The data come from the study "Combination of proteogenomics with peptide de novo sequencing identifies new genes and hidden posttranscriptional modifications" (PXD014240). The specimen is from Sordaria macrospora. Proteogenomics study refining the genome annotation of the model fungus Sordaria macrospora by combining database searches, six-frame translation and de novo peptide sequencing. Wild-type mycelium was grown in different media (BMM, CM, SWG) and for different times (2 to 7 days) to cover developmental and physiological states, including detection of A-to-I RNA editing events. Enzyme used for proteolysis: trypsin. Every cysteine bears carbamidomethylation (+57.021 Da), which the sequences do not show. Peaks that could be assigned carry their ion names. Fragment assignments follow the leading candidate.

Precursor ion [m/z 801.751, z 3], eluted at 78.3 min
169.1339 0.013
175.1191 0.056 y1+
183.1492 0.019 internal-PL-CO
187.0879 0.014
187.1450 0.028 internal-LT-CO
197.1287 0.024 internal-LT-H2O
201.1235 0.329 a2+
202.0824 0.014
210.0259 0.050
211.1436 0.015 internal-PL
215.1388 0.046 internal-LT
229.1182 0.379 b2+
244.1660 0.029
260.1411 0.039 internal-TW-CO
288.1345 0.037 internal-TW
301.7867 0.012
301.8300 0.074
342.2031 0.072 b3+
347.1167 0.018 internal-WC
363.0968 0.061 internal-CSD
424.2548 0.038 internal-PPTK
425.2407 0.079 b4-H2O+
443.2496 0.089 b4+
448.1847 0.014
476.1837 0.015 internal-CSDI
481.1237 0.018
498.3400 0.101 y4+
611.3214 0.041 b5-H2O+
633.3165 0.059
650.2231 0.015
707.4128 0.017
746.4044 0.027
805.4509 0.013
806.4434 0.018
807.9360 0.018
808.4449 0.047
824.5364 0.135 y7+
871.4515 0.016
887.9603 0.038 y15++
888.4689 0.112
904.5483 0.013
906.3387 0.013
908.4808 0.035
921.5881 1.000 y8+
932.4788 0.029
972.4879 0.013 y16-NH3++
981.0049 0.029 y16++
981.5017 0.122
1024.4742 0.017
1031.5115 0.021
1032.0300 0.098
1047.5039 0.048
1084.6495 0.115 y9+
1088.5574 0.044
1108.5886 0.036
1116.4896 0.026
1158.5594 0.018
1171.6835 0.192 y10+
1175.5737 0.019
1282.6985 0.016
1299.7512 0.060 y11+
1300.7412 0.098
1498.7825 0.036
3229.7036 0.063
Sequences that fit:
1. DLLTWCSDIQSYPPTKPLLR | very high
Monoisotopic mass: 2402.2304 Da; Bonds covered: 11 of 19; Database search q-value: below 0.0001; Organism: Sordaria macrospora; Stretches of unproven order: D1-L2, C6-I9, P14-K16, P17-L19